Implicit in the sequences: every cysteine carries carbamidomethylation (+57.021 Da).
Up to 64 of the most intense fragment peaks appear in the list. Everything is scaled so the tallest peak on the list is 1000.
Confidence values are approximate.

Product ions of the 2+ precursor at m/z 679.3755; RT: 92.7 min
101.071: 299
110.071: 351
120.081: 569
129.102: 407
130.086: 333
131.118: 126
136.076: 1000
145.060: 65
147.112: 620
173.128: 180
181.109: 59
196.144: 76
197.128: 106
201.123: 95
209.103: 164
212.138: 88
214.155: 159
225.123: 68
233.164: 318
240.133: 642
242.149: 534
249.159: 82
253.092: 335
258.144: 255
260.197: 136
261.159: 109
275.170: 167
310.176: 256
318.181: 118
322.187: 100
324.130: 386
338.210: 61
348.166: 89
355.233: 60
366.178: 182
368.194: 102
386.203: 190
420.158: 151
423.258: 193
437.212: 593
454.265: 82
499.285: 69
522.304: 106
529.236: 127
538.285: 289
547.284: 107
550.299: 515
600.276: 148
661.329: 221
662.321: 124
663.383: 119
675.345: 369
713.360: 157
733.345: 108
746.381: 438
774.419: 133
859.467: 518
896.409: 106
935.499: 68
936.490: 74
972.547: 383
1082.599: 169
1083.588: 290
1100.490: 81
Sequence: GSIQILAHDLYK
Reliability: very high, 99%
Other candidates: -
Modified residues: none
Molecular formula: C62H100N16O18
Theoretical neutral mass: 1356.7402 Da
Mass error: -2.7 ppm
Bond coverage: 10 of 11
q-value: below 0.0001
Observed mass: 1356.736 Da
Residues the ladder does not order: G1-S2
Ions assigned: 147.112 [y1+] | 310.176 [y2+] | 423.258 [y3+] | 538.285 [y4+] | 675.345 [y5+] | 746.381 [y6+] | 859.467 [y7+] | 972.547 [y8+] | 145.060 [b2+] | 258.144 [b3+] | 386.203 [b4+] | 499.285 [b5+] | 935.499 [b9+] | 129.102 [y1-H2O+] | 130.086 [y1-NH3+] | 1082.599 [y9-H2O+] | 1083.588 [y9-NH3+] | 240.133 [b3-H2O+] | 368.194 [b4-H2O+] | 173.128 [int SI-CO] | 181.109 [int AH-CO] | 201.123 [int SI] | 209.103 [int AH] | 214.155 [int IQ-CO] | 242.149 [int IQ] | 253.092 [int HD] | 322.187 [int LAH] | 324.130 [int AHD] | 355.233 [int IQI] | 366.178 [int HDL] | 437.212 [int LAHD] | 529.236 [int HDLY] | 101.071 [Imm-Q] | 110.071 [Imm-H] | 136.076 [Imm-Y]

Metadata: The analysed material came from Schistosoma mansoni. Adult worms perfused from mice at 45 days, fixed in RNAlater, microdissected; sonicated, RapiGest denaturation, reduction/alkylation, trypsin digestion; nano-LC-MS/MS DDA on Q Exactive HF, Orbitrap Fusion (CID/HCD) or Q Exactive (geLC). Sample details: material: male head; time: adult, 45 days after mouse infection; sex: male. Digestion enzyme: trypsin.